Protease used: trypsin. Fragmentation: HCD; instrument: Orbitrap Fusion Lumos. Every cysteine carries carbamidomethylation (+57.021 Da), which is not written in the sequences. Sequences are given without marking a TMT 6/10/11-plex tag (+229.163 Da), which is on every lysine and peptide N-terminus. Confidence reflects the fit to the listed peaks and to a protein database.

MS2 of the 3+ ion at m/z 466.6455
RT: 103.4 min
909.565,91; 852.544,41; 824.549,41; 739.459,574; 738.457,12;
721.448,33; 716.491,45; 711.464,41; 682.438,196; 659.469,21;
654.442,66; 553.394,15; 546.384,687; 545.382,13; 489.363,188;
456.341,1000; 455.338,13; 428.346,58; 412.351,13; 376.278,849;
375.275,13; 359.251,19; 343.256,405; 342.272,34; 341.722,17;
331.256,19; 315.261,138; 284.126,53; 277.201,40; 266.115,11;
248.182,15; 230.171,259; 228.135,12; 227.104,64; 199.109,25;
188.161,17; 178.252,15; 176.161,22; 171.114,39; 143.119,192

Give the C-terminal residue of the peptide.
Lysine [K].

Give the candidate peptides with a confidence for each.
ILPEGLGIK (confidence 99%)

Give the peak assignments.
ion	m/z
internal-GL-28	143.119
internal-GL	171.114
internal-PE-28	199.109
internal-PE	227.104
internal-GLG	228.135
cleaved tag	230.171
internal-PEG-18	266.115
internal-PEG	284.126
a1	315.261
b1	343.256
y1-17	359.251
y1	376.278
a2	428.346
b2	456.341
y2	489.363
y3	546.384
b3	553.394
a4	654.442
y4	659.469
b4	682.438
a5	711.464
y5	716.491
b5-18	721.448
b5	739.459
a6	824.549
b6	852.544
b7	909.565

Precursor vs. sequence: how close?
The computed m/z is 466.6426; the error is therefore +6.2 ppm.